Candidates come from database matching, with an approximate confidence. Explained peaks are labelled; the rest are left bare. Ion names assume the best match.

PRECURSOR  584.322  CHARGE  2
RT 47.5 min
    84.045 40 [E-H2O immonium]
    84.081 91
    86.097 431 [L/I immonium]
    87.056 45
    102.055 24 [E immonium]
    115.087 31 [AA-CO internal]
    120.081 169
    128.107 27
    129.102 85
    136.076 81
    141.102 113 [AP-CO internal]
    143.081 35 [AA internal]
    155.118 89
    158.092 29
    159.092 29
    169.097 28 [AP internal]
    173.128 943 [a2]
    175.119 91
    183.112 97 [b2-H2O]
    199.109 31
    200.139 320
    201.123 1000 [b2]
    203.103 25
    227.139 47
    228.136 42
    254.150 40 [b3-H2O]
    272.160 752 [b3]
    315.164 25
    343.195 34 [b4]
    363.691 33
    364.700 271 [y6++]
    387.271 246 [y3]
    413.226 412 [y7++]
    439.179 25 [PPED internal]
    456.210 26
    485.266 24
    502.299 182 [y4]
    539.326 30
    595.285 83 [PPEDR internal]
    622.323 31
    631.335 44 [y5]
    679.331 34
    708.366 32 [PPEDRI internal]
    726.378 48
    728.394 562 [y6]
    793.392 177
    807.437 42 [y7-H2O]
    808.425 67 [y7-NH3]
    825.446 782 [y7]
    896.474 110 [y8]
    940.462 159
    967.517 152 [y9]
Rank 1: SLAAPPEDRIV (0.99)
Modified residues: none
Monoisotopic mass: 1166.6295 Da
Bond coverage: 7 of 10
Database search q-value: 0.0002
Measured neutral mass: 1166.629 Da

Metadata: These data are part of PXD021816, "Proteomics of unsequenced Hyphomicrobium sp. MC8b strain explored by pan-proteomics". Sampled organism(s): Hyphomicrobium sp. MC8b. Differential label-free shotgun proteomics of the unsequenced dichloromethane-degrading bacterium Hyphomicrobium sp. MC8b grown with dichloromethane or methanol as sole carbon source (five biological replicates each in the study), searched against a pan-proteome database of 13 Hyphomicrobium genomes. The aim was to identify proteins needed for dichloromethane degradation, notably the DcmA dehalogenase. Sample conditions: strain: MC8b; material: cells; medium: mineral minimal medium; time: exponential phase; genome: PRJEB40967. Protease used: trypsin. The instrument was Q Exactive HF.